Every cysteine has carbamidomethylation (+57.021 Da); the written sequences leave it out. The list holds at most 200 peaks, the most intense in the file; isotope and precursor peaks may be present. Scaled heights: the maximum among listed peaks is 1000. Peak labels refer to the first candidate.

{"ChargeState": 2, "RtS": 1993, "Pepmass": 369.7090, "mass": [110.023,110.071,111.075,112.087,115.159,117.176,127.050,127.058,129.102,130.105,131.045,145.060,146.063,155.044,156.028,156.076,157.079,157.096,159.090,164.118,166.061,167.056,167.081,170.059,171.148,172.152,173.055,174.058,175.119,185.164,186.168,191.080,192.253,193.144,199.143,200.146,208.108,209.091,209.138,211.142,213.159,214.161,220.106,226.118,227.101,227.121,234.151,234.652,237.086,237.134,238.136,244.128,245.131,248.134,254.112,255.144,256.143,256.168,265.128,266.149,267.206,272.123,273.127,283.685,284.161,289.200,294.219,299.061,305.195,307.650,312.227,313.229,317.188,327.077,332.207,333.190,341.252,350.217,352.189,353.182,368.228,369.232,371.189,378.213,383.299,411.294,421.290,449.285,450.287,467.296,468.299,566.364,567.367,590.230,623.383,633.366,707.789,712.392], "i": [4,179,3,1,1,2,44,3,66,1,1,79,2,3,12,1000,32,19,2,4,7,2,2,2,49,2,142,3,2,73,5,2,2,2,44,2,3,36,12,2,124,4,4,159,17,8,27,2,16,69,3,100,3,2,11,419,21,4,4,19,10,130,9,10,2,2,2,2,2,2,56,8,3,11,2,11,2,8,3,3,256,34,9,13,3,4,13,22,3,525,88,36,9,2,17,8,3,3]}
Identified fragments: {"110.071": "H immonium", "111.075": "H immonium M+1", "129.102": "internal GV-CO", "130.105": "internal GV-CO M+1", "145.060": "a2", "146.063": "a2 M+1", "155.044": "b2-H2O", "156.076": "y1", "157.079": "y1 M+1", "157.096": "internal GV", "171.148": "internal VV-CO", "172.152": "internal VV-CO M+1", "173.055": "b2", "174.058": "b2 M+1", "185.164": "internal VL-CO", "186.168": "internal VL-CO M+1", "199.143": "internal VV", "200.146": "internal VV M+1", "213.159": "internal VL", "214.161": "internal VL M+1", "234.151": "y4(2+)", "234.652": "y4(2+) M+1", "237.134": "y2-H2O", "238.136": "y2-H2O M+1", "244.128": "a3", "245.131": "a3 M+1", "254.112": "b3-H2O", "255.144": "y2", "272.123": "b3", "273.127": "b3 M+1", "283.685": "y5(2+)", "312.227": "internal VVL", "313.229": "internal VVL M+1", "350.217": "y3-H2O", "353.182": "b4-H2O", "411.294": "internal VVLV", "449.285": "y4-H2O", "450.287": "y4-H2O M+1", "467.296": "y4", "468.299": "y4 M+1", "566.364": "y5", "567.367": "y5 M+1", "623.383": "y6"}
Suggested sequence: DGVVLVH
Probability: 95%
Monoisotopic mass: 737.4072 Da
Intensity explained: 81%
Cleavages seen: 5 of 6
From protein: Dual specificity protein phosphatase 19 (DUSP19, Q8WTR2)

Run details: Organism of origin: Homo sapiens. Dissociation method: HCD.